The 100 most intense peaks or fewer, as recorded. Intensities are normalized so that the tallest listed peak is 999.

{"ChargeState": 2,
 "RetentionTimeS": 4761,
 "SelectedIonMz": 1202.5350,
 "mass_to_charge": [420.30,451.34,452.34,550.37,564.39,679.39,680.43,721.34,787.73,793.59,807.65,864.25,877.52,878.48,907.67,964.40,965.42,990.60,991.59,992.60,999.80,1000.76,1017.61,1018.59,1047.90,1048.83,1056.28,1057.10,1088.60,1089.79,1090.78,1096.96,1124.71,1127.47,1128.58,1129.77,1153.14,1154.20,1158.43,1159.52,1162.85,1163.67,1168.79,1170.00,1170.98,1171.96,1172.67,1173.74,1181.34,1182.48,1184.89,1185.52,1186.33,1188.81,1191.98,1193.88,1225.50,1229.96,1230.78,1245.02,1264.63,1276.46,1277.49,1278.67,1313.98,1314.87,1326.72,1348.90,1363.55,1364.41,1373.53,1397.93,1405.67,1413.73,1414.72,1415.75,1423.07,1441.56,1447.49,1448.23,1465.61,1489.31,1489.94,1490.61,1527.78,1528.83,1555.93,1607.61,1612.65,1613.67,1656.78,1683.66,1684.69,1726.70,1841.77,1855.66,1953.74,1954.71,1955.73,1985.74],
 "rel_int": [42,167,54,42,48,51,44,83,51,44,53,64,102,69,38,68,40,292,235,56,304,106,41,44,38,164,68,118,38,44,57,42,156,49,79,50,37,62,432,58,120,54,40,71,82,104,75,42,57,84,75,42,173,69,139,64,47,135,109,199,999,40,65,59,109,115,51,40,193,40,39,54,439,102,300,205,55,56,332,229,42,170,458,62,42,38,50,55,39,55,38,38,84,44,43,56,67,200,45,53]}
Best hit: [TMTpro]-DWDNEYC[Methylthio]SNEC[Methylthio]VVK[TMTpro] - 90%
Chemical formula: C89[13C]14H156N20[15N]4O33S4
Theoretical neutral mass: 2403.0501 Da
Precursor error: +2.2 ppm
Bond coverage: 8 of 13
Protein match: TOX high mobility group box family member 4 (TOX4, O94842)
Protein positions: 586-599
Taxon: Homo sapiens
Precursor neutral mass: 2403.055 Da
Residues the ladder does not order: W2-D3, N4-E5, N9-V12
Assignments: 1363.55 (b8); 451.34 (y1); 721.34 (b3); 1128.58 (y7); 964.40 (b5); 1953.74 (b13); 1277.49 (y8); 1278.67 (y8 iso1); 452.34 (y1 iso1); 1129.77 (y7 iso1); 1127.47 (b6); 420.30 (b1); 550.37 (y2); 965.42 (b5 iso1); 1364.41 (b8 iso1); 1276.46 (b7); 1683.66 (y11)

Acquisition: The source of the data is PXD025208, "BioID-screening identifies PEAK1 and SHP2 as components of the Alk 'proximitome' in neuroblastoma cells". The sample originates from Homo sapiens. The study used BioID proximity labelling to identify proteins near the receptor tyrosine kinase ALK in neuroblastoma cells. Cells expressing inducible ALK-BirA* fusions were stimulated with ALKAL ligands with or without the ALK inhibitor lorlatinib. Biotinylated proteins were pulled down and quantified by TMT multiplexing. Recorded for this sample: strain: neuroblastoma cell line expressing inducible ALK-BirA*; material: cells; extract: streptavidin pull-down of biotinylated proteins. Protease for the digest: trypsin. The instrument in this experiment was Orbitrap Fusion Lumos; ions were fragmented by CID. Fragments were measured at unit resolution, so match them within 0.5 m/z.